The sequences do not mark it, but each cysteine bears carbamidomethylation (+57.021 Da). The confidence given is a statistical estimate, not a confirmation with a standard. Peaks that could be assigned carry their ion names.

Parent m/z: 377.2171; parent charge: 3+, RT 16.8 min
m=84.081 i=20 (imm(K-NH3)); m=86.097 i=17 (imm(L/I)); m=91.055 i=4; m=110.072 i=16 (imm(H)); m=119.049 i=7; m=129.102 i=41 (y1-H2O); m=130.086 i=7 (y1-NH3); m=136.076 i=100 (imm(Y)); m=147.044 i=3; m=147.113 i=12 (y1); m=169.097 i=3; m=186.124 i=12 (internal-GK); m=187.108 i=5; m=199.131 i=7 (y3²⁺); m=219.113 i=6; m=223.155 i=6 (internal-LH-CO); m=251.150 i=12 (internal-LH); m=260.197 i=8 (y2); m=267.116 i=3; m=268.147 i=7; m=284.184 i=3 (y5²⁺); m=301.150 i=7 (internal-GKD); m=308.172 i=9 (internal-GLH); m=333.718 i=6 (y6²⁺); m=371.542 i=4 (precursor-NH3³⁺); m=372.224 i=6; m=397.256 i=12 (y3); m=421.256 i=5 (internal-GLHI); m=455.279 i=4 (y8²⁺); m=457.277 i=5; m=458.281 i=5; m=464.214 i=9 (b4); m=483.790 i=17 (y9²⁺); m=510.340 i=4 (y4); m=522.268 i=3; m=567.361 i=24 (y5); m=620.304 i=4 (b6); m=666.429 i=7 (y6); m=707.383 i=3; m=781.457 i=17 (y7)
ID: YGKDVGLHIK (near certain, 99%)
Elemental formula: C52H84N14O14 | Precursor mass error: +0.3 ppm | Intensity explained: 86% | Cleavages seen: 9 of 9 | Protein match: Serine/threonine-protein kinase PRP4 homolog (PRP4K, Q13523) | Organism: Homo sapiens | Observed mass: 1128.629 Da

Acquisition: Source species: Homo sapiens. Conditions of this sample: strain: HEK293T; material: cells; treatment: MAGED2 wild type bait; genotype: MAGED2 wild type. Cleaved with trypsin. Fragmentation method: HCD.